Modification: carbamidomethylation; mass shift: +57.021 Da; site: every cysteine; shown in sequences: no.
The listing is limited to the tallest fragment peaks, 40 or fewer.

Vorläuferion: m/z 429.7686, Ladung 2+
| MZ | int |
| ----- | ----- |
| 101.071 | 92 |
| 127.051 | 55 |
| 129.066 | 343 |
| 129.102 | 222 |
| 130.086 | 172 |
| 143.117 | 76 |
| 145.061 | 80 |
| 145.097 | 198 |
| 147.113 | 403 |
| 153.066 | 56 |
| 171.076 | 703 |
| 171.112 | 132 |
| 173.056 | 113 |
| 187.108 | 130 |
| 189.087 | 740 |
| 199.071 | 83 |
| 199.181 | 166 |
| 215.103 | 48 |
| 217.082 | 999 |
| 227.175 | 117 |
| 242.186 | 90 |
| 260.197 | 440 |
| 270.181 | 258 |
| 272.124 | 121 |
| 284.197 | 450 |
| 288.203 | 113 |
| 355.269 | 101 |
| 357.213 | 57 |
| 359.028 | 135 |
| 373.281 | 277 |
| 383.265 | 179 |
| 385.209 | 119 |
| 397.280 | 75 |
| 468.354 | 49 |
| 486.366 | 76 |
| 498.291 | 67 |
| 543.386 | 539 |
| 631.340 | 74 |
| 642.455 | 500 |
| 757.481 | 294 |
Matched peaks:
147.113,y1
260.197,y2
373.281,y3
486.366,y4
543.386,y5
642.455,y6
757.481,y7
217.082,b2
129.102,y1-H2O
130.086,y1-NH3
242.186,y2-H2O
355.269,y3-H2O
468.354,y4-H2O
199.071,b2-H2O
189.087,a2
143.117,int. GI-CO
171.112,int. GI
187.108,int. DV-CO
199.181,int. IL-CO
215.103,int. DV
227.175,int. IL
270.181,int. VGI
272.124,int. DVG
284.197,int. GIL
383.265,int. VGIL
385.209,int. DVGI
397.280,int. GILL
First choice: TDVGILLK
Posterior probability: 0.99
PTMs: none; Calculated mass: 857.5222 Da; Precursor mass error: +0.5 ppm; Explained intensity: 77%; Cleavages seen: 7 of 7; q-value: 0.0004; Measured neutral mass: 857.523 Da; Order taken from the database: none

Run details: Proteolysis: trypsin. Fragmentation: HCD; instrument: Q Exactive HF.